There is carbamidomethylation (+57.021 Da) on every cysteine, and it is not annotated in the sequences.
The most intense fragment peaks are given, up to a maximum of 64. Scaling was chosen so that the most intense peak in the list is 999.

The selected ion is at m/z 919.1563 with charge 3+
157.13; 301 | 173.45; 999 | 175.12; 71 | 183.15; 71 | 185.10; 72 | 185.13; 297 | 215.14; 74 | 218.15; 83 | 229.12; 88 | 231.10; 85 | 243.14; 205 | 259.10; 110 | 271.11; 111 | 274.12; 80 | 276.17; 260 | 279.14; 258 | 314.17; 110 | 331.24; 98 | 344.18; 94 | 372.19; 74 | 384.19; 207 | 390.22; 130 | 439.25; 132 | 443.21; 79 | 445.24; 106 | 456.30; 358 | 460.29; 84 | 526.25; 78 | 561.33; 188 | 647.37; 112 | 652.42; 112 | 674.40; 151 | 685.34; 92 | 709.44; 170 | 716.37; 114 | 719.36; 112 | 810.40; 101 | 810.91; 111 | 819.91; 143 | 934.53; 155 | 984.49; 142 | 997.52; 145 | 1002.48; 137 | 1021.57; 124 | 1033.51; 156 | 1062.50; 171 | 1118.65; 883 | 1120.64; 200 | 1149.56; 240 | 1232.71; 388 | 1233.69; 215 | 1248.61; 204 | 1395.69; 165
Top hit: ALEESKGGETFVFKNPSFLITELAK 0.99
Monoisotopic mass: 2754.4480 Da
Mass error: -0.3 ppm
Matched intensity: 39%
Backbone bonds with an ion: 13 of 24
Protein: UDP-N-acetylglucosamine 4,6-dehydratase (pseB, D5RFG3)
Order not shown by the fragments: A1-L2, S5-T10, P16-L19, T21-E22, A24-K25
What each peak is:
157.13; 301 "a2" | 173.45; 999 "?" | 175.12; 71 "?" | 183.15; 71 "?" | 185.10; 72 "?" | 185.13; 297 "b2" | 215.14; 74 "?" | 218.15; 83 "y2" | 229.12; 88 "?" | 231.10; 85 "?" | 243.14; 205 "?" | 259.10; 110 "?" | 271.11; 111 "?" | 274.12; 80 "?" | 276.17; 260 "?" | 279.14; 258 "?" | 314.17; 110 "b3" | 331.24; 98 "y3" | 344.18; 94 "int. ITE" | 372.19; 74 "int. KGGE" | 384.19; 207 "?" | 390.22; 130 "?" | 439.25; 132 "?" | 443.21; 79 "b4" | 445.24; 106 "?" | 456.30; 358 "?" | 460.29; 84 "?" | 526.25; 78 "?" | 561.33; 188 "y5" | 647.37; 112 "?" | 652.42; 112 "?" | 674.40; 151 "y6" | 685.34; 92 "?" | 709.44; 170 "?" | 716.37; 114 "?" | 719.36; 112 "?" | 810.40; 101 "b15-H2O 2+" | 810.91; 111 "b15-NH3 2+" | 819.91; 143 "?" | 934.53; 155 "?" | 984.49; 142 "?" | 997.52; 145 "?" | 1002.48; 137 "b10" | 1021.57; 124 "?" | 1033.51; 156 "?" | 1062.50; 171 "?" | 1118.65; 883 "y10" | 1120.64; 200 "?" | 1149.56; 240 "b11" | 1232.71; 388 "y11" | 1233.69; 215 "?" | 1248.61; 204 "b12" | 1395.69; 165 "b13"

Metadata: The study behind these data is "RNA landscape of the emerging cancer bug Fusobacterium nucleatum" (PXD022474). The sample material stems from Fusobacterium nucleatum subsp. nucleatum ATCC 23726. The sample: strain: ATCC 23726. The protein sample was treated with trypsin for digestion. Fragmentation: HCD; instrument: Orbitrap Fusion.